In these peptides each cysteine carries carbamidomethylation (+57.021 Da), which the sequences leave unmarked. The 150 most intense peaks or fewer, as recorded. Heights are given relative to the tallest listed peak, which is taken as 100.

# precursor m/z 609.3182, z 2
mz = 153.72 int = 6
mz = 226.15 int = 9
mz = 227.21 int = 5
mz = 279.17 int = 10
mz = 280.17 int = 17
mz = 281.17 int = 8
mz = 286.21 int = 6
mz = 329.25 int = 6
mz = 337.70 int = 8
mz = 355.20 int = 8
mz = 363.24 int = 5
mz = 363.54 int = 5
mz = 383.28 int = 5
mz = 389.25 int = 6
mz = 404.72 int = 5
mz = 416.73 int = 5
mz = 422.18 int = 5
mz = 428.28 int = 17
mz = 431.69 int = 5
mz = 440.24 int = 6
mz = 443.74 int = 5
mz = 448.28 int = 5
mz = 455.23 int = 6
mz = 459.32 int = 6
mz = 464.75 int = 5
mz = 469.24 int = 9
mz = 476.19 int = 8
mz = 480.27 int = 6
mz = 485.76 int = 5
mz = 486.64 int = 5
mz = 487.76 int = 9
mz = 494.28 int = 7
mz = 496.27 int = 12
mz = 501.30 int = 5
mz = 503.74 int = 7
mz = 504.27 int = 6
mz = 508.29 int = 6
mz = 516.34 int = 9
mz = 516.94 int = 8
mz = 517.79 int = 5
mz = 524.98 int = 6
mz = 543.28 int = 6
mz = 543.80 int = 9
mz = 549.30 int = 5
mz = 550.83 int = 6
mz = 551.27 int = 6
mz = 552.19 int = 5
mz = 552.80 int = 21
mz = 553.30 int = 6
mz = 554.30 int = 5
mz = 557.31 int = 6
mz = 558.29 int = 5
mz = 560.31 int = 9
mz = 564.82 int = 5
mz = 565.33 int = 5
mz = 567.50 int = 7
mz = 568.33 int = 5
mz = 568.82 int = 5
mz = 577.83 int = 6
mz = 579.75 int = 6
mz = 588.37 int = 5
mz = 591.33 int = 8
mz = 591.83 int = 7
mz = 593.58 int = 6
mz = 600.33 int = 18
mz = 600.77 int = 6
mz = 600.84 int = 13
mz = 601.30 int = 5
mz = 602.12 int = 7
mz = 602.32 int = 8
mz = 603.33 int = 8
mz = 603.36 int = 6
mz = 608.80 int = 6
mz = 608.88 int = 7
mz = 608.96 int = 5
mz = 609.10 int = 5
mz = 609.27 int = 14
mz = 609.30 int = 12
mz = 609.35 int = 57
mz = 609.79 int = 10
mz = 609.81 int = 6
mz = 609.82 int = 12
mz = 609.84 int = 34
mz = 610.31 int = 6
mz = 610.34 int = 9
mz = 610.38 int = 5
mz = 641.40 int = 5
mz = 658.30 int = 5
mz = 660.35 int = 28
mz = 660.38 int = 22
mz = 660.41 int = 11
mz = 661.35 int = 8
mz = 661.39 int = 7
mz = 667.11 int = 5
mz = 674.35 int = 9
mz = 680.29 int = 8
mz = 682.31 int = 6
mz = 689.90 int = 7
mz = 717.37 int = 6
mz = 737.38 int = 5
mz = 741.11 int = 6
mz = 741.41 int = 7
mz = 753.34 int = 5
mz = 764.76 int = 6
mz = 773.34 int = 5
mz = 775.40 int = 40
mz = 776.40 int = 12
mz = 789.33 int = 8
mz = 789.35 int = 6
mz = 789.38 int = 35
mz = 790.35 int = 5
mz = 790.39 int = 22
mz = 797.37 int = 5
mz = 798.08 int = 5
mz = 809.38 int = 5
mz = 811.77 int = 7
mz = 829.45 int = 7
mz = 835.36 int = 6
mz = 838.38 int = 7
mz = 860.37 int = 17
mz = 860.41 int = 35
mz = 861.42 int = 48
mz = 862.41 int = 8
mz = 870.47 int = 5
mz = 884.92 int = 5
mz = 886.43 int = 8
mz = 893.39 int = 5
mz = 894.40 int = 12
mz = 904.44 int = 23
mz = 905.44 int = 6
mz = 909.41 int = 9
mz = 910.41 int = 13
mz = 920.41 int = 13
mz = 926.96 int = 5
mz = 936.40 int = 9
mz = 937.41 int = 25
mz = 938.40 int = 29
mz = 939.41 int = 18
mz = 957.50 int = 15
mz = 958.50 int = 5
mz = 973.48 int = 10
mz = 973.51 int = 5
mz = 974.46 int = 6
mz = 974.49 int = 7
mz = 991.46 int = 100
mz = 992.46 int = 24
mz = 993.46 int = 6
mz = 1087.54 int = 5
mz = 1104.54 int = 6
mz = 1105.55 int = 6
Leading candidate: LLSEDGSGKGAAL (prob. 0.99)
Theoretical neutral mass: 1216.6299 Da
Mass error: -6.6 ppm
Bonds covered: 7 of 12
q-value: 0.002
From protein: Hexokinase-1 (HK1, P19367)
Precursor neutral mass: 1216.622 Da
Peak identities: y5 = 459.32, y6 = 516.34, y8 = 660.35, y9 = 775.40, y10 = 904.44, y11 = 991.46, y11^2 = 496.27, y12 = 1104.54, y12^2 = 552.80, y10-H2O = 886.43, y11-H2O = 973.48, y12-NH3 = 1087.54, b8-H2O = 741.41, a3 = 286.21, a7 = 674.35, b12^2 or y12-H2O^2 = 543.80, precursor-H2O^2 = 600.33, y9+i = 776.40, y10+i = 905.44, y11+i = 992.46

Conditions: The biological source of the sample is Homo sapiens. Recorded for this sample: material: neural retina; clinical group: healthy (no visual impairment). The digesting enzyme was chymotrypsin. MS used: timsTOF Pro 2. MS2 resolution: low (0.5 m/z tolerance).